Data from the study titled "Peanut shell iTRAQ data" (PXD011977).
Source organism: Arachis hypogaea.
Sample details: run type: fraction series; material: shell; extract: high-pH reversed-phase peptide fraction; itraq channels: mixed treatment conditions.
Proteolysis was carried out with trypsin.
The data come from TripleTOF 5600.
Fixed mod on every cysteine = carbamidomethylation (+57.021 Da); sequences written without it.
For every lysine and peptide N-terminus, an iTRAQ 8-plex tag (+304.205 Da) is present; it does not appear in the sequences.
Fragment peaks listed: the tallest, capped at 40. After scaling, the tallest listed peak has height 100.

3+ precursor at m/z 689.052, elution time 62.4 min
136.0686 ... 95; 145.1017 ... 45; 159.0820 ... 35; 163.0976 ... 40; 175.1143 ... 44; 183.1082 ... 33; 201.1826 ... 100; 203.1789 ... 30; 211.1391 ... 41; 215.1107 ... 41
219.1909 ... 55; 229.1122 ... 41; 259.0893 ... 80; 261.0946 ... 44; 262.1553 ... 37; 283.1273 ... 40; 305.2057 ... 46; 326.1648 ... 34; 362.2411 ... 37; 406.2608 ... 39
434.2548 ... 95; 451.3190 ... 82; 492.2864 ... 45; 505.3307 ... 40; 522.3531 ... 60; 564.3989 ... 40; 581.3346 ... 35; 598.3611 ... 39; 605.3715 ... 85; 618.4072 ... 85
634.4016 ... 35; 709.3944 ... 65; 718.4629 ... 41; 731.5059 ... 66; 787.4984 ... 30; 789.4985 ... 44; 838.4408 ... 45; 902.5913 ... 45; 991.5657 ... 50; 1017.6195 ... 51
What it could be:
* EFQEPLDLALLFIGR | 0.99
Molecular formula: C90[13C]7H153N22[15N]O26; Theoretical neutral mass: 2064.1562 Da; Precursor neutral mass: 2064.134 Da; Order not shown by the fragments: P5-L6, F12-R15
Fragment ions:
136.0686 ... 95 (unassigned); 145.1017 ... 45 (unassigned); 159.0820 ... 35 (unassigned); 163.0976 ... 40 (unassigned); 175.1143 ... 44 (unassigned); 183.1082 ... 33 (unassigned); 201.1826 ... 100 (unassigned); 203.1789 ... 30 (unassigned); 211.1391 ... 41 (unassigned); 215.1107 ... 41 (y2-NH3)
219.1909 ... 55 (unassigned); 229.1122 ... 41 (unassigned); 259.0893 ... 80 (unassigned); 261.0946 ... 44 (unassigned); 262.1553 ... 37 (unassigned); 283.1273 ... 40 (unassigned); 305.2057 ... 46 (unassigned); 326.1648 ... 34 (unassigned); 362.2411 ... 37 (unassigned); 406.2608 ... 39 (a1)
434.2548 ... 95 (b1); 451.3190 ... 82 (unassigned); 492.2864 ... 45 (y4); 505.3307 ... 40 (unassigned); 522.3531 ... 60 (unassigned); 564.3989 ... 40 (unassigned); 581.3346 ... 35 (b2); 598.3611 ... 39 (unassigned); 605.3715 ... 85 (y5); 618.4072 ... 85 (unassigned)
634.4016 ... 35 (unassigned); 709.3944 ... 65 (b3); 718.4629 ... 41 (y6); 731.5059 ... 66 (unassigned); 787.4984 ... 30 (unassigned); 789.4985 ... 44 (y7); 838.4408 ... 45 (b4); 902.5913 ... 45 (y8); 991.5657 ... 50 (unassigned); 1017.6195 ... 51 (y9)